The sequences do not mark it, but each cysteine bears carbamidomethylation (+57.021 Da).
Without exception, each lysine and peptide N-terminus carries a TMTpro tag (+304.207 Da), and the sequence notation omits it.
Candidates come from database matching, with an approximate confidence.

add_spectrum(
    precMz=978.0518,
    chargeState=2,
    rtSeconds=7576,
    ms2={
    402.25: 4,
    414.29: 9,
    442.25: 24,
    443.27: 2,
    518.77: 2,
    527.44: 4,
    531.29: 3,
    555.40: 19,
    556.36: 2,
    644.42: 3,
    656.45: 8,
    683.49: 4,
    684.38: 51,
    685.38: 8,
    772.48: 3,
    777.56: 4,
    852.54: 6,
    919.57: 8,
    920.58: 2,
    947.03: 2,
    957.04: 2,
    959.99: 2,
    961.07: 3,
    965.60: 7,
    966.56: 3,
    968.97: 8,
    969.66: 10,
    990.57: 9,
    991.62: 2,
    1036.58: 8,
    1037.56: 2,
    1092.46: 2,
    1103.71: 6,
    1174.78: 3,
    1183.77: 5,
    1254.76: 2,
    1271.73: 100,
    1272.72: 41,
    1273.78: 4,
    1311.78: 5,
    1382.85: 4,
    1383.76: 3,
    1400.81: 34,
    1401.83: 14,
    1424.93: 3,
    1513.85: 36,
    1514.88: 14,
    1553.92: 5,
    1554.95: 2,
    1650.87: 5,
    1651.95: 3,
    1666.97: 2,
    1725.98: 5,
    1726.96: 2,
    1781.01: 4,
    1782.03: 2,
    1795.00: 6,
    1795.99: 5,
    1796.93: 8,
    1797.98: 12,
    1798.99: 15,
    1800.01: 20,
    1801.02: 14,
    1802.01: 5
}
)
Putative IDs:
* HLEPALAFQLELNR: confident
Elemental formula: C83[13C]7H144N22[15N]2O24 | Calculated monoisotopic mass: 1954.0961 Da | Matched intensity: 76% | Bond coverage: 13 of 13 | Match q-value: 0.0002 | Observed mass: 1954.089 Da | Order taken from the database: none
Annotation: 402.25 (y3) | 414.29 (a1) | 442.25 (b1) | 443.27 (b1 iso1) | 527.44 (a2) | 531.29 (y4) | 555.40 (b2) | 556.36 (b2 iso1) | 644.42 (y5) | 656.45 (a3) | 684.38 (b3) | 685.38 (b3 iso1) | 772.48 (y6) | 852.54 (b5) | 919.57 (y7) | 920.58 (y7 iso1) | 965.60 (b6) | 966.56 (b6 iso1) | 990.57 (y8) | 991.62 (y8 iso1) | 1036.58 (b7) | 1037.56 (b7 iso1) | 1103.71 (y9) | 1174.78 (y10) | 1183.77 (b8) | 1254.76 (y11-NH3) | 1271.73 (y11) | 1272.72 (y11 iso1) | 1311.78 (b9) | 1382.85 (y12-H2O) | 1400.81 (y12) | 1401.83 (y12 iso1) | 1424.93 (b10) | 1513.85 (y13) | 1514.88 (y13 iso1) | 1553.92 (b11) | 1554.95 (b11 iso1) | 1666.97 (b12) | 1781.01 (b13) | 1782.03 (b13 iso1)

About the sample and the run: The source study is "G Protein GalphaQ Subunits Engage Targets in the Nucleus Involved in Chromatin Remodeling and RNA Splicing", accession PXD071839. Organism(s): Homo sapiens. Proteins were subjected to digestion with trypsin. Acquisition: CID on Orbitrap Fusion. Fragments were measured at unit resolution, so match them within 0.5 m/z.